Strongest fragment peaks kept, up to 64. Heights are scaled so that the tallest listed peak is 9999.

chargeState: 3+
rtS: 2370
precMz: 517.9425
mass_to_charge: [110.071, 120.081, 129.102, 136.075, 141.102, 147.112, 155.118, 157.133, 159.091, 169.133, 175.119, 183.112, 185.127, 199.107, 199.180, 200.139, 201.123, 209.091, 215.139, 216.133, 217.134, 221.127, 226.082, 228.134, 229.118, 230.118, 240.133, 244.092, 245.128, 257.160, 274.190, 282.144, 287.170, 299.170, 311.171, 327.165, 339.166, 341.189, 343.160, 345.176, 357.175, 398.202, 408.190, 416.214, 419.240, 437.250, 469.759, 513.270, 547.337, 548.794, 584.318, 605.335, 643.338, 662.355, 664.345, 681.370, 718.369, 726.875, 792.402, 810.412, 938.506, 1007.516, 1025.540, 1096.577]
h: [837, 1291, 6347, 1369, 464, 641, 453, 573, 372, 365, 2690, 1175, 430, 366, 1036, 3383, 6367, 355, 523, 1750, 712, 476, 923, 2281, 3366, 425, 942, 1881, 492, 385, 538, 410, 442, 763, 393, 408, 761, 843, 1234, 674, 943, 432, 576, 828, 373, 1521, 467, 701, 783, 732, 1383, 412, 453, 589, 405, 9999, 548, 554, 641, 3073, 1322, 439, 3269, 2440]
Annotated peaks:
681.370 → y5
201.123 → a2
200.139 → int. NL-CO
229.118 → b2
1025.540 → y8
810.412 → y6
175.119 → y1
1096.577 → y9
228.134 → int. NL
244.092 → int. EN
216.133 → int. SK
437.250 → y3
584.318 → y4
136.075 → immonium Y
938.506 → y7
120.081 → immonium F
343.160 → b3
357.175 → int. ENL
226.082 → int. EN-H2O
341.189 → y5++
416.214 → int. ASKE
299.170 → int. NLA
339.166 → int. ENL-H2O
548.794 → y9++
217.134 → int. PF-CO
513.270 → y8++
345.176 → int. SKE
792.402 → y6-H2O
662.355 → y11++
408.190 → int. PFY
157.133 → int. LA-CO
726.875 → y12++
718.369 → y12-NH3++
274.190 → y2
245.128 → int. PF
469.759 → y7++
287.170 → int. ASK
185.127 → int. LA
605.335 → y10++
327.165 → int. SKE-H2O
664.345 → y5-NH3
257.160 → y2-NH3
419.240 → y3-H2O
Peptide call: VENLASKEPFYVR
Estimated confidence: almost certain, 99%
Modifications: none
Mass error: -2.3 ppm
From protein: Unconventional myosin-Ig (MYO1G, B0I1T2)

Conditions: The material is from Homo sapiens. Conditions of this sample: clinical group: rheumatoid arthritis; material: CD4+ T cells; treatment: tocilizumab; time: 4 months; method: LC-MS/MS Q Exactive. Precursors were fragmented using HCD.